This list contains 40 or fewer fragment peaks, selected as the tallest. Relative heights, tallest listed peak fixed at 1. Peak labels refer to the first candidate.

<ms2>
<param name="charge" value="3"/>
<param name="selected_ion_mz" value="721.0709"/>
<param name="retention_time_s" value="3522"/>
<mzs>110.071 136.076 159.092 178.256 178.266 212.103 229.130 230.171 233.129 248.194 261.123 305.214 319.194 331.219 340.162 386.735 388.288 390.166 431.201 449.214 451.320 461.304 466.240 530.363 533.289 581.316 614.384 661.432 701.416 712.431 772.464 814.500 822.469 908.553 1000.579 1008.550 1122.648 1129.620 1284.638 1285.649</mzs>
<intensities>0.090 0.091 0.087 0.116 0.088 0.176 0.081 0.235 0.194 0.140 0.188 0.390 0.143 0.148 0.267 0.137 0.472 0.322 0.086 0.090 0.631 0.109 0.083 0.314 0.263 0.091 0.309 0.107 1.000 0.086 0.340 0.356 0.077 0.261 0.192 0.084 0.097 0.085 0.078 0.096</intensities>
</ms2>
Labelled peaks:
- y1 +K[TMTpro], 451.320
- y2 +Y, 614.384
- y3 +S, 701.416
- y4 +I, 814.500
- y5 +W, 1000.579
- y6 +E, 1129.620
- b2 +K[TMTpro]P, 530.363
- b4 +NQ, 772.464
- b4^2+, 386.735
- b7^2+ +PYE, 581.316
- internal-PN, 212.103
- internal-PY-28, 233.129
- internal-PY, 261.123
- internal-PNQ, 340.162
- internal-PYE, 390.166
- imm Y, 136.076
- imm W, 159.092
- tag ion, 305.214
Sequences that fit:
1. K[TMTpro]PNQPYEWISYK[TMTpro] (good, 95%)
Modified residues: a TMTpro tag on K1 and a TMTpro tag on K12 | Matched intensity: 63% | Cleavages seen: 8 of 11 | Protein: Long-chain-fatty-acid--CoA ligase 1 (Acsl1, P41216) | Residues: 114-125 | Species: Mus musculus | Precursor neutral mass: 2160.191 Da

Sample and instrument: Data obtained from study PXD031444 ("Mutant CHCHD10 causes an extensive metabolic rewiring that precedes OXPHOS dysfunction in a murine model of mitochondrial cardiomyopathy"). Sample source (organism): Mus musculus. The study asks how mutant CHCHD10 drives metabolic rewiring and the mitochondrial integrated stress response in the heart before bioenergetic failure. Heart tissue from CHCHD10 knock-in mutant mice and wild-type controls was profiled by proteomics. The sample: material: heart. The digest was prepared with trypsin. Mass spectrometer: Orbitrap Fusion Lumos. Fragmentation method: HCD.